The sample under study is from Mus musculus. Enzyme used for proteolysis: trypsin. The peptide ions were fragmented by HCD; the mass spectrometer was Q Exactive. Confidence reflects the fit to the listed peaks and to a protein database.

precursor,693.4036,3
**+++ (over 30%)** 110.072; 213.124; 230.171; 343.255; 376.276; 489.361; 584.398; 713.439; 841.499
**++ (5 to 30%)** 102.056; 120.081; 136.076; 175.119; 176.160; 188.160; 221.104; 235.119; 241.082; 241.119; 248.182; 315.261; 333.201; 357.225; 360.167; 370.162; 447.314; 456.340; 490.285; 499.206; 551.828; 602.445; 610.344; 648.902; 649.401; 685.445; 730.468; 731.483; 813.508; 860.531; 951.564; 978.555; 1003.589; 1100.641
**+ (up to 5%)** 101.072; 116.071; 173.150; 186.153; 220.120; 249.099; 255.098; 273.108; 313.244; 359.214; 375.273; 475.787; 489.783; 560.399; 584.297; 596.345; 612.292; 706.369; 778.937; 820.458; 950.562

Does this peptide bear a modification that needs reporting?
Yes, it carries a TMT 6/10/11-plex tag on the N-terminus, methylation on E8 and a TMT 6/10/11-plex tag on K13.

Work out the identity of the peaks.
- y1, 376.28
- y2, 489.36
- y3, 602.45
- y4, 731.48
- y5, 860.53
- y6, 1003.59
- y7, 1100.64
- b1, 343.26
- b2, 456.34
- b3, 584.40
- b4, 713.44
- b5, 841.50
- b6, 978.56
- b6^2, 489.78
- y8-H2O^2, 610.34
- a1, 315.26
- a4, 685.45
- a5, 813.51
- a6, 950.56
- internal PE[+14.0157]-CO, 213.12
- internal HP, 235.12
- internal PE[+14.0157], 241.12
- internal E[+14.0157]E-H2O, 255.10
- internal E[+14.0157]E, 273.11
- internal PE[+14.0157]E, 370.16
- internal PE[+14.0157]EE, 499.21
- internal PE[+14.0157]EEL, 612.29
- imm. Q, 101.07
- imm. E, 102.06
- imm. H, 110.07
- tag ion, 230.17

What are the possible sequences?
[+229.1629]-LIQEQHPE[+14.0157]EELIK[+229.1629]
Reliability: 85%